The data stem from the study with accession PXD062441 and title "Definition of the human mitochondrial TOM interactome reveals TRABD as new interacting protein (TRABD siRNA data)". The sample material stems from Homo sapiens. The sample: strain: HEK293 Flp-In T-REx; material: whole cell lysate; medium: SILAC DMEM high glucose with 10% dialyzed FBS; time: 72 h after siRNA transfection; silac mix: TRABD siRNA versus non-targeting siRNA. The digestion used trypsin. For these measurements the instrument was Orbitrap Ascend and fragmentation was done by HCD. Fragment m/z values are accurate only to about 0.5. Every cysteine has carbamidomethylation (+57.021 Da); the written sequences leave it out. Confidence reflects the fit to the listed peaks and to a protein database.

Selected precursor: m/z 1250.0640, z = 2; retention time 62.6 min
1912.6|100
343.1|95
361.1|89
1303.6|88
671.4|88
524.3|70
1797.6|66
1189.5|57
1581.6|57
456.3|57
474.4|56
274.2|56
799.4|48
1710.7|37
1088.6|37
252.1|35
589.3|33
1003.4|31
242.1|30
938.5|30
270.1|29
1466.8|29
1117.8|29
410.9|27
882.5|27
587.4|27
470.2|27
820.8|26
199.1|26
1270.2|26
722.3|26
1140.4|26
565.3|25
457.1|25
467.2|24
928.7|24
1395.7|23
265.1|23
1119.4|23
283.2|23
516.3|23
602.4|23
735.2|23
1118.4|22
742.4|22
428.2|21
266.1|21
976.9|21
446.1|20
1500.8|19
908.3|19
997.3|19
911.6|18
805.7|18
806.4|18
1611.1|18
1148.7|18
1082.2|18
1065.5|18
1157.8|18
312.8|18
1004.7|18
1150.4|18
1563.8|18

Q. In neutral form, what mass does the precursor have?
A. It is 2498.113 Da, since (m/z − 1.00728) × 2 gives that value.

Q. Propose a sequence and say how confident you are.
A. LCSLLDSEDYNTCEGAFGALQK(+8)
Certainty: confident, 99%

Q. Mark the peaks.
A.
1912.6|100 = y17
343.1|95 = b3-H2O
361.1|89 = b3
1303.6|88 = y12
671.4|88 = y6
524.3|70 = y5
1797.6|66 = y16
1189.5|57 = y11
1581.6|57 = y14
456.3|57 = b4-H2O
474.4|56 = b4
274.2|56 = b2
799.4|48 = y8
1710.7|37 = y15
1088.6|37 = y10
252.1|35 = ?
589.3|33 = ?
1003.4|31 = ?
242.1|30 = ?
938.5|30 = ?
270.1|29 = ?
1466.8|29 = y13
1117.8|29 = ?
410.9|27 = ?
882.5|27 = ?
587.4|27 = b5
470.2|27 = ?
820.8|26 = ?
199.1|26 = ?
1270.2|26 = ?
722.3|26 = ?
1140.4|26 = ?
565.3|25 = ?
457.1|25 = ?
467.2|24 = y4
928.7|24 = ?
1395.7|23 = ?
265.1|23 = y2-H2O
1119.4|23 = ?
283.2|23 = y2
516.3|23 = ?
602.4|23 = ?
735.2|23 = ?
1118.4|22 = ?
742.4|22 = y7
428.2|21 = ?
266.1|21 = ?
976.9|21 = ?
446.1|20 = a4
1500.8|19 = ?
908.3|19 = ?
997.3|19 = ?
911.6|18 = ?
805.7|18 = ?
806.4|18 = ?
1611.1|18 = ?
1148.7|18 = ?
1082.2|18 = ?
1065.5|18 = ?
1157.8|18 = ?
312.8|18 = ?
1004.7|18 = ?
1150.4|18 = ?
1563.8|18 = ?

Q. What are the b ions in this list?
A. b2, b3, b4 and b5.

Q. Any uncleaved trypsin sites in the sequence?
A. Count: 0.

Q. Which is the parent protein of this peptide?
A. Transportin-1 (TNPO1, Q92973), residues 141 to 162.